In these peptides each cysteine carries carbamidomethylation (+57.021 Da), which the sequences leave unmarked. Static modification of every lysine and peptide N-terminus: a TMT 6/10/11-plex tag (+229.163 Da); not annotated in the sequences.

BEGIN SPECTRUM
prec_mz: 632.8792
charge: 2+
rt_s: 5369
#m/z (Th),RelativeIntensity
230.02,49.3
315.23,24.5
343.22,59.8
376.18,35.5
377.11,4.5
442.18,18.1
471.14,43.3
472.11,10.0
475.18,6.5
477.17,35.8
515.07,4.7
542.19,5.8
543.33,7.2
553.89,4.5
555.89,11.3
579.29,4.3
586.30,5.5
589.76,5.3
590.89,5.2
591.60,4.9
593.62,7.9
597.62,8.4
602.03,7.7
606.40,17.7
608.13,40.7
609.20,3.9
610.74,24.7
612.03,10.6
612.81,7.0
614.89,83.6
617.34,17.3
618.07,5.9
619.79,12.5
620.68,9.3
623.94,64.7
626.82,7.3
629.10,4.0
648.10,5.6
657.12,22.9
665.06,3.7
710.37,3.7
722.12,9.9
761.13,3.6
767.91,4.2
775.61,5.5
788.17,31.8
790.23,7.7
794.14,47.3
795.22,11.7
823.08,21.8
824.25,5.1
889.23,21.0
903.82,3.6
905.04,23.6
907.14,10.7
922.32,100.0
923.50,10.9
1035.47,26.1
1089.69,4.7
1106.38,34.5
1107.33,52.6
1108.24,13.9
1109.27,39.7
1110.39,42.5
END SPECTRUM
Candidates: {"LQETSTK": 0.80}
Neutral mass: 1263.744 Da
Annotation: 315.23: a1, 343.22: b1, 376.18: y1, 377.11: y1 isotope, 471.14: b2, 472.11: b2 isotope, 477.17: y2, 623.94: p-H2O++, 788.17: b5, 794.14: y5, 795.22: y5 isotope, 889.23: b6, 922.32: y6, 923.50: y6 isotope

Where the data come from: The sample derives from Mus musculus. Digest: trypsin. The data were collected using CID fragmentation. MS2 resolution: low (0.5 m/z tolerance).